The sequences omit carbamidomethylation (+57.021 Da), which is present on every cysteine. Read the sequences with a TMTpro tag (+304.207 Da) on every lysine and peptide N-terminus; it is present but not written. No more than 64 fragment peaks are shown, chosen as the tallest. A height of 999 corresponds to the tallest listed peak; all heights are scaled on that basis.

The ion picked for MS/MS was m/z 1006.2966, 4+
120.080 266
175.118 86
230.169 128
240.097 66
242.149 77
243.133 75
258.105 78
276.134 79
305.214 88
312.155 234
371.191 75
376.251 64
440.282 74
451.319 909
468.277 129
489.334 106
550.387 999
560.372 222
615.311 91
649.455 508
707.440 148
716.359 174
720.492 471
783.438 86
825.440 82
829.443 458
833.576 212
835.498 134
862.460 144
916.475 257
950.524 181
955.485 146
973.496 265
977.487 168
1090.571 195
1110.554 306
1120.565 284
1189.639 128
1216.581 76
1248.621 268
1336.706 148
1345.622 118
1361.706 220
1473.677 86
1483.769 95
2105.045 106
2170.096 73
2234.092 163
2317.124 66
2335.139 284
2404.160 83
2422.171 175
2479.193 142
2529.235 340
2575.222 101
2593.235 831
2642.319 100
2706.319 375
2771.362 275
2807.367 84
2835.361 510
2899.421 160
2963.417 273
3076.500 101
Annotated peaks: [(451.319, "y1 +K"), (550.387, "y2 +V"), (649.455, "y3 +V"), (720.492, "y4 +A"), (833.576, "y5 +L"), (468.277, "b1 +Y"), (615.311, "b2 +M[+15.9949]"), (716.359, "b3 +T"), (829.443, "b4 +I"), (916.475, "b5 +S"), (973.496, "b6 +G"), (1120.565, "b7 +F"), (1248.621, "b8 +Q"), (1361.706, "b9 +I"), (2105.045, "b15"), (2234.092, "b16 +E"), (2335.139, "b17 +T"), (2422.171, "b18 +S"), (2479.193, "b19 +G"), (2593.235, "b20 +N"), (2706.319, "b21 +L"), (2835.361, "b22 +E"), (2963.417, "b23 +Q"), (3076.500, "b24 +L"), (955.485, "b6-H2O"), (2170.096, "b16-CH4SO"), (2317.124, "b17-H2O"), (2404.160, "b18-H2O"), (2575.222, "b20-H2O"), (2771.362, "b22-CH4SO"), (2899.421, "b23-CH4SO"), (440.282, "a1"), (2807.367, "a22"), (242.149, "internal QI"), (243.133, "internal IE"), (276.134, "internal FQ"), (371.191, "internal QIE"), (120.080, "imm. F"), (305.214, "tag ion")]
Interpretation: YM[+15.9949]TISGFQIEETIDRETSGNLEQLLLAVVK
Reliability: 0.99
Other contenders: none in contention
Modified residues: oxidation on M2; Share of listed intensity explained: 74%; Protein: Annexin A5 (Anxa5, P48036); Order taken from the database: E10-R15
Probable co-eluting peptide: AIAFQDCPVDLFFVLDTSESVALR [z=3] - y1 175.118, b2 489.334, b3 560.372, b4 707.440, b5 835.498, y8 862.460, b6 950.524, y9 977.487, y10 1090.571, b7 1110.554, y11 1189.639, y12 1336.706, y13 1483.769, y22 2529.235, y23 2642.319

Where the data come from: The sample originates from Mus musculus. Conditions of this sample: material: chondrocytes; extract: total protein (unenriched); fraction: 10. The digesting enzyme was trypsin. MS instrument: Orbitrap Fusion Lumos.